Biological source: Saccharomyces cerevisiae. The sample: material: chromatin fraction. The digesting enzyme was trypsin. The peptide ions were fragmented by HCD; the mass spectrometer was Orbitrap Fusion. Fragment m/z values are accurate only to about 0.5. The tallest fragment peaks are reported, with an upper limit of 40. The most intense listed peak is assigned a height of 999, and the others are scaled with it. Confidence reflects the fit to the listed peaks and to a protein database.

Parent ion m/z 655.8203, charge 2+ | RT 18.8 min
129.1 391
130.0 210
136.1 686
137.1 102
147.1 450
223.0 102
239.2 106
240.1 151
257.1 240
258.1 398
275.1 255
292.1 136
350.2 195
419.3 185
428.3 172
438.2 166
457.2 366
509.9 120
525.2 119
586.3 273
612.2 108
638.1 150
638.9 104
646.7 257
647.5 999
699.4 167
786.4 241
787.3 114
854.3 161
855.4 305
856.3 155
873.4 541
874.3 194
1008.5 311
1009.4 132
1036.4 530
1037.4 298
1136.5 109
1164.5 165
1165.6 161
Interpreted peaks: 147.1 y1 +K | 275.1 y2 +Q | 438.2 y3 +Y | 525.2 y4 +S | 612.2 y5 +S | 854.3 y7 +EL | 457.2 b4 | 586.3 b5 +E | 699.4 b6 +L | 350.2 b6^2 | 786.4 b7 +S | 873.4 b8 +S | 1036.4 b9 +Y | 1164.5 b10 +Q | 257.1 y2-H2O | 258.1 y2-NH3 | 855.4 b8-H2O | 129.1 a1 or y1-H2O | 1136.5 y10-H2O or a10 | 646.7 precursor-H2O^2 | 136.1 imm Y | 787.3 b7 iso1 | 856.3 b8-H2O iso1 | 874.3 b8 iso1 | 1037.4 b9 iso1
Candidates:
  RNADELSSYQK, secure
Chemical formula: C54H87N17O21
Calculated monoisotopic mass: 1309.6262 Da
Mass error: -0.1 ppm
Matched intensity: 69%
Cleavages seen: 7 of 10
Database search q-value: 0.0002
Source protein: Proteasome subunit alpha type-6 (PRE5, P40302)
Position in protein: 51-61
Taxon: Saccharomyces cerevisiae
Neutral mass: 1309.626 Da